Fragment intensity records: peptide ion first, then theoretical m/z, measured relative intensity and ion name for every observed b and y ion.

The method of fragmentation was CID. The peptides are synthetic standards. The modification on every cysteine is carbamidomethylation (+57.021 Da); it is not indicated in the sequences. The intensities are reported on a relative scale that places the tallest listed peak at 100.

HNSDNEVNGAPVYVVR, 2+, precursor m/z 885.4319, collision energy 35
252.109 4 b2
274.187 2 y2
339.141 1 b3
373.256 5 y3
454.168 11 b4
536.319 15 y4
537.309 1 y10++
568.211 4 b5
635.388 3 y5
697.254 16 b6
732.440 100 y6
796.322 24 b7
803.477 13 y7
816.902 6 y15++
860.499 43 y8
910.365 14 b8
967.386 7 b9
974.542 72 y9
1038.424 48 b10
1073.610 42 y10
1135.476 1 b11
1202.653 12 y11
1234.545 10 b12
1316.696 32 y12
1397.608 7 b13
1431.723 12 y13
1496.676 7 b14
1518.755 57 y14
1595.745 9 b15
1632.798 11 y15

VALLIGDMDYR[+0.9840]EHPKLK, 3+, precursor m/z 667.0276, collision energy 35
284.197 19 b3
397.281 30 b4
454.769 2 y7++
485.345 3 y4
510.365 27 b5
536.301 5 y8++
567.386 6 b6
593.814 3 y9++
622.404 2 y5
659.335 6 y10++
682.413 2 b7
716.848 21 y11++
745.359 100 y12++
751.446 1 y6
757.869 2 b13++
801.901 87 y13++
858.443 80 y14++
914.985 83 y15++
926.985 1 b16++
928.481 2 b9
950.503 14 y16++

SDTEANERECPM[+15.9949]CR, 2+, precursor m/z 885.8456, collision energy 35
512.710 10 y7++
669.771 15 y10++
739.268 5 y5
784.816 100 y12++
868.311 10 y6
1032.423 15 b9
1192.453 10 b10

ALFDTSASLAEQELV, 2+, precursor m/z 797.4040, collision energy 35
231.170 1 y2
332.197 5 b3
360.213 4 y3
447.224 8 b4
488.271 19 y4
548.271 24 b5
617.314 35 y5
635.304 15 b6
688.351 100 y6
706.341 43 b7
801.435 3 y7
888.467 85 y8
906.457 61 b9
959.504 35 y9
977.494 53 b10
1046.536 27 y10
1106.536 42 b11
1147.584 9 y11
1234.595 14 b12
1262.611 20 y12
1363.638 63 b13
1476.722 3 b14

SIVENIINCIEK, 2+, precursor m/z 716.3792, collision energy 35
276.155 4 y2
300.192 6 b3
389.239 5 y3
429.234 7 b4
502.266 1 y8++
543.277 5 b5
549.270 23 y4
566.787 2 y9++
616.321 48 y10++
656.361 34 b6
663.313 74 y5
672.863 7 y11++
769.445 16 b7
776.397 100 y6
883.488 8 b8
889.481 17 y7
1003.524 35 y8
1043.519 6 b9
1132.567 27 y9
1156.603 6 b10
1231.635 14 y10
1285.646 13 b11

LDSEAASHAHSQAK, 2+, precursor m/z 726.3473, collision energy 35
316.150 3 b3
346.208 2 y3
389.701 2 y7++
433.241 18 y4
445.193 2 b4
468.736 1 y9++
504.254 13 y10++
516.230 3 b5
553.747 3 b11++
568.776 4 y11++
570.299 20 y5
587.267 5 b6
612.292 100 y12++
617.776 7 b12++
641.337 26 y6
653.295 20 b13++
669.805 5 y13++
674.299 3 b7
778.395 20 y7
811.358 10 b8
865.427 30 y8
882.395 17 b9
936.465 27 y9
1007.502 11 y10
1019.454 18 b10
1106.486 7 b11
1223.576 2 y12
1234.545 8 b12
1305.582 5 b13

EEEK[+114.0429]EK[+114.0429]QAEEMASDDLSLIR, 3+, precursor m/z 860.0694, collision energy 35
259.092 1 b2
288.203 5 y2
315.640 2 b4++
358.719 1 y6++
380.161 1 b5++
388.135 2 b3
401.287 10 y3
488.319 28 y4
501.230 3 b6++
560.787 3 y10++
565.260 2 b7++
600.778 6 b8++
601.403 18 y5
625.308 2 y11++
630.273 4 b4
665.299 9 b9++
689.830 3 y12++
716.430 22 y6
725.348 5 y13++
729.821 22 b10++
759.316 9 b5
789.377 9 y14++
795.341 27 b11++
830.860 33 b12++
831.457 69 y7
874.376 7 b13++
910.446 8 y15++
918.489 100 y8
931.889 10 b14++
974.968 5 y16++
989.526 75 y9
1001.453 9 b6
1045.945 10 b16++
1089.461 12 b17++
1096.037 5 y17++
1120.567 34 y10
1129.512 6 b7
1146.003 12 b18++
1160.558 6 y18++
1200.549 3 b8
1202.545 12 b19++
1249.609 20 y11
1329.592 4 b9
1378.652 6 y12
1449.689 5 y13
1458.634 2 b10

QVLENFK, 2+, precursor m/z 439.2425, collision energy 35
147.113 3 y1
228.134 15 b2
294.181 26 y2
325.679 94 y5++
341.218 2 b3
408.224 91 y3
470.261 1 b4
537.267 100 y4
650.351 68 y5
731.372 2 b6

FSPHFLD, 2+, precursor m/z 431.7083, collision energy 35
134.045 7 y1
235.108 41 b2
247.129 4 y2
308.648 1 b5++
314.658 5 y5++
332.160 2 b3
358.174 2 y6++
365.190 13 b6++
394.197 6 y3
469.219 6 b4
531.256 34 y4
616.288 3 b5
628.309 100 y5
715.341 9 y6
729.372 20 b6

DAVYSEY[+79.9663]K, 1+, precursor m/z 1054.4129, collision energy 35
390.142 48 y2
519.185 15 y3
536.235 2 b5
606.217 60 y4
665.278 5 b6
769.280 91 y5
868.349 29 y6
908.307 16 b7
939.386 100 y7

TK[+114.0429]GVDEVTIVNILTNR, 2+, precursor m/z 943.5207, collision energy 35
289.162 2 y2
344.193 11 b2
390.210 17 y3
401.214 6 b3
472.738 2 b8++
500.283 14 b4
503.294 41 y4
522.314 2 y9++
529.280 2 b9++
571.848 1 y10++
615.310 18 b5
616.378 20 y5
635.836 4 b11++
636.370 3 y11++
692.378 2 b12++
693.883 3 y12++
730.421 76 y6
743.417 3 y13++
744.352 14 b6
748.920 1 b13++
771.928 4 y14++
799.443 14 b14++
829.489 100 y7
843.421 56 b7
856.465 4 b15++
892.997 20 y15++
1043.621 91 y9
1057.552 49 b9
1142.689 33 y10
1156.621 42 b10
1270.664 9 b11
1271.732 35 y11
1383.748 26 b12
1386.759 48 y12
1485.827 8 y13
1496.832 17 b13
1542.849 62 y14
1597.880 4 b14
1711.922 4 b15

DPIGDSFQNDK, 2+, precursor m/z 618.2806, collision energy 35
213.087 4 b2
262.140 3 y2
326.171 16 b3
376.183 7 y3
383.193 9 b4
427.188 1 y7++
455.699 2 y8++
498.219 9 b5
504.241 7 y4
512.241 21 y9++
560.767 21 y10++
585.251 9 b6
651.310 10 y5
732.320 4 b7
738.342 20 y6
853.369 21 y7
860.378 6 b8
910.390 100 y8
974.421 3 b9
1023.474 11 y9
1089.448 4 b10